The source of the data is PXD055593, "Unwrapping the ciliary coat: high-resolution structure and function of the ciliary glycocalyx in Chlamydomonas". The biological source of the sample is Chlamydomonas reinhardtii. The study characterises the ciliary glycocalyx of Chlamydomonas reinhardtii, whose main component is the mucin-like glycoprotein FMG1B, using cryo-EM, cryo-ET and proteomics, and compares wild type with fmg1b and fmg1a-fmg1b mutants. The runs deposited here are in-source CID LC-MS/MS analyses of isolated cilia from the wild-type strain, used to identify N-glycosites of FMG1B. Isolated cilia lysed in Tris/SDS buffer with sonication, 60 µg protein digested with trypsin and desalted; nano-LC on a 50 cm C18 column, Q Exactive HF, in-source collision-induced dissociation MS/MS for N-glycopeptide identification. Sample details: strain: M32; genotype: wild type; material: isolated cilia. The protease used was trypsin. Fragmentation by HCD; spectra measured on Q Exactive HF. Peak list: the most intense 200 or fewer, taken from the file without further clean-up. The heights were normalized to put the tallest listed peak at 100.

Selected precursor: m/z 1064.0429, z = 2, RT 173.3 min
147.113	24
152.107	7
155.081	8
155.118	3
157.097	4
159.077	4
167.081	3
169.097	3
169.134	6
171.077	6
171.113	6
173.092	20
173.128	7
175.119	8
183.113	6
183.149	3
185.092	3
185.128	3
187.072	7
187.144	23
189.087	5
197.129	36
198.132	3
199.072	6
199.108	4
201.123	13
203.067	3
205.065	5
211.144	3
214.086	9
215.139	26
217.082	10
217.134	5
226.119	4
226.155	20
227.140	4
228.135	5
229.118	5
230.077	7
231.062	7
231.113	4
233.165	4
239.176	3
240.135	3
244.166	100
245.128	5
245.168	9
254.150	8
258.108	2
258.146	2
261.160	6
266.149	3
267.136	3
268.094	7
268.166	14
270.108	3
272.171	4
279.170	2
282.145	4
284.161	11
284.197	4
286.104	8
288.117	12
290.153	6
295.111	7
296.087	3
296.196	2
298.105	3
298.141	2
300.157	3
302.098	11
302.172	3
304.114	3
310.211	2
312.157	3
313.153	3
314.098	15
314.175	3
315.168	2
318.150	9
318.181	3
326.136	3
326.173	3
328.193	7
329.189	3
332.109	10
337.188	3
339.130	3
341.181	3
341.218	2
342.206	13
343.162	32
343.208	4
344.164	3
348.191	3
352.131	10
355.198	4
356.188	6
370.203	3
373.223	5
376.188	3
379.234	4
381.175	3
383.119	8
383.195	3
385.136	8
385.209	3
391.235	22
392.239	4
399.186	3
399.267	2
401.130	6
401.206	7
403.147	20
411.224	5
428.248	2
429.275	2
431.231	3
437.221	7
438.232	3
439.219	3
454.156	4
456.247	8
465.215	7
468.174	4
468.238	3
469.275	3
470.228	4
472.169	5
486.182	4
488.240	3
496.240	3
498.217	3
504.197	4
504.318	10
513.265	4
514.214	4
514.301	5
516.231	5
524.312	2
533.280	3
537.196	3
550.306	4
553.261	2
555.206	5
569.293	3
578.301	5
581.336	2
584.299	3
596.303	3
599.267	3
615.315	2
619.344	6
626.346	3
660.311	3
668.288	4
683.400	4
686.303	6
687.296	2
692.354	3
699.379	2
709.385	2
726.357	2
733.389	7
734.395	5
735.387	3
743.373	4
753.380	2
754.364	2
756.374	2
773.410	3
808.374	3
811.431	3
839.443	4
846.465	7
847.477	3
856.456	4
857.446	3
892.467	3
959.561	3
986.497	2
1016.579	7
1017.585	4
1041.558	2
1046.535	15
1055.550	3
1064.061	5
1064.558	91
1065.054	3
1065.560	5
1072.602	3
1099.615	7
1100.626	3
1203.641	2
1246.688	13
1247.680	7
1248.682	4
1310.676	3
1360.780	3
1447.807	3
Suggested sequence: LTADDTSIFM[Oxidation]GLLNDLFPK, probability 0.99
Elemental formula: C96H151N21O31S; Explained intensity: 45%; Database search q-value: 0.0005; Residues whose order the peaks leave open: L1-T2, A3-D4, T6-I8, F9-M10
Fragment assignments: 147.113: y1, 187.144: a2, 197.129: b2-H2O, 198.132: b2-H2O+i, 215.139: b2, 226.155: y2-H2O, 227.140: y2-NH3, 244.166: y2, 245.168: y2+i, 268.166: b3-H2O, 270.108: int(TAD-H2O), 284.161: int(TSI-H2O), 284.197: int(GLL), 286.104: int(DTS-H2O), 288.117: int(TAD), 302.098: int(ADD), 302.172: int(TSI), 304.114: int(DTS), 314.098: int(DDT-H2O), 318.150: int(M[Oxidation]GL), 332.109: int(DDT), 341.218: int(LLN), 343.162: int(LND), 344.164: int(LND)+i, 348.191: int(SIF), 352.131: int(FM[Oxidation]G), 373.223: y3-H2O, 376.188: int(DLF), 383.195: b4-H2O, 391.235: y3, 392.239: y3+i, 401.206: b4, 403.147: int(TADD), 431.231: int(M[Oxidation]GLL), 456.247: int(LLND), 465.215: int(IFM[Oxidation]G), 498.217: b5-H2O, 504.318: y4, 516.231: b5, 599.267: b6-H2O, 619.344: y5, 686.303: b7-H2O, 733.389: y6, 734.395: y6+i, 846.465: y7, 959.561: y8, 1016.579: y9, 1017.585: y9+i, 1099.615: y10-CH4SO, 1100.626: y10-CH4SO+i, 1246.688: y11-CH4SO, 1310.676: y11